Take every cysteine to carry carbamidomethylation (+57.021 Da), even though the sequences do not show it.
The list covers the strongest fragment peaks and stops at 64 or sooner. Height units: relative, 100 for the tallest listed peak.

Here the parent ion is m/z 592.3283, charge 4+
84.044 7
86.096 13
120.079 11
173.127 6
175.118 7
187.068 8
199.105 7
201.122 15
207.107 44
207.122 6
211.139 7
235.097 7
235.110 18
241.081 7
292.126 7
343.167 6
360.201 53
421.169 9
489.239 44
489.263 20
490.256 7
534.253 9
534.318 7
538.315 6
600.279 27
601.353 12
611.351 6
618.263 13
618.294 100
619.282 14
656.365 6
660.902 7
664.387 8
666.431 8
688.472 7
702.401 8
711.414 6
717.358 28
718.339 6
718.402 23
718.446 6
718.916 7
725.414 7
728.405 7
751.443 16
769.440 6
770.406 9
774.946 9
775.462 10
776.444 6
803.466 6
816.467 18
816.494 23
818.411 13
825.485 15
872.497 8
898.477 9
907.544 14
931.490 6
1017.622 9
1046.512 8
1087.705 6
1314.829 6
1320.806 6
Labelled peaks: 175.118 y1 +R; 360.201 y3 +GQ; 489.239 y4 +E; 618.294 y5 +E; 717.358 y6 +V; 818.411 y7 +T; 931.490 y8 +L; 1046.512 y9 +D; 235.110 b2 +SF; 292.126 b3 +G; 421.169 b4 +E; 534.253 b5 +L; 898.477 b8 +VHK; 611.351 b11^2 +PLL; 718.402 b13^2 +VD; 774.946 b14^2 +L; 343.167 y3-NH3; 600.279 y5-H2O; 489.263 b9-H2O^2; 816.467 b15-H2O^2; 173.127 int(TV-CO); 201.122 int(TV); 84.044 immonium E-H2O; 86.096 immonium L/I; 120.079 immonium F
Interpretation: SFGELVHKPLLVDLTVEEGQR [99%]
Theoretical neutral mass: 2365.2642 Da | Error: +8.4 ppm | Explained intensity: 56% | Protein: Mitogen-activated protein kinase kinase kinase kinase 4 (MAP4K4, O95819) | Protein positions: 1063-1083 | Neutral mass: 2365.284 Da | Stretches of unproven order: S1-F2, V6-K8, P9-L11, G19-Q20

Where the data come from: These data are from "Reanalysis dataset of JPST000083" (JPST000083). Biological source: Homo sapiens. Deep proteome profiling of a human induced pluripotent stem cell line by single-shot LC-MS/MS on a two-meter monolithic silica C18 capillary column without prefractionation. there are no experimental groups. The sample: strain: 414C2 induced pluripotent stem cell line; material: cells. Digested with trypsin. MS instrument: TripleTOF 5600.